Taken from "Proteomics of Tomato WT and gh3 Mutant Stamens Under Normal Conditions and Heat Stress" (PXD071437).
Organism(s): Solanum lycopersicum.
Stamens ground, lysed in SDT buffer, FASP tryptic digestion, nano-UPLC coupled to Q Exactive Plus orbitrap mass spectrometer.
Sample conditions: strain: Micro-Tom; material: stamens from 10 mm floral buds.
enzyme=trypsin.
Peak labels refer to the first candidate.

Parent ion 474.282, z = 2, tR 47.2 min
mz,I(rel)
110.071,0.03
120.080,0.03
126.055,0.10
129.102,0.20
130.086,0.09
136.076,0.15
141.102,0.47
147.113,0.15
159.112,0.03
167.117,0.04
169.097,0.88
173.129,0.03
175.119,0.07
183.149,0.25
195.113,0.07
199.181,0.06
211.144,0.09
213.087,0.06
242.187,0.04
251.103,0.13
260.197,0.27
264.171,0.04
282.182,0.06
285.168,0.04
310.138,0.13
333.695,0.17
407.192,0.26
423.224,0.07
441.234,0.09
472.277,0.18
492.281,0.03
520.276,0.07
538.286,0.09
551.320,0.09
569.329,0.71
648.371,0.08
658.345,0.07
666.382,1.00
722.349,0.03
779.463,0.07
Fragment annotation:
- y1 +K, 147.113
- y2 +L, 260.197
- y4 +PD, 472.277
- y5 +P, 569.329
- y5++, 285.168
- y6 +P, 666.382
- y6++, 333.695
- y7 +I, 779.463
- b2 +AP, 169.097
- b3 +I, 282.182
- y1-H2O, 129.102
- y1-NH3, 130.086
- y2-H2O, 242.187
- y5-H2O, 551.320
- y6-H2O, 648.371
- b3-H2O, 264.171
- a2, 141.102
- int PP-CO, 167.117
- int PI-CO, 183.149
- int PP, 195.113
- int PI, 211.144
- int PD, 213.087
- int PPD, 310.138
- int PPPD, 407.192
- int PPDL, 423.224
- int PPPDL, 520.276
Proposed peptide: APIPPPDLK (99%)
PTMs: none
Elemental formula: C45H74N10O12
Bonds covered: 6 of 8
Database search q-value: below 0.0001
Stretches of unproven order: A1-P2, P6-D7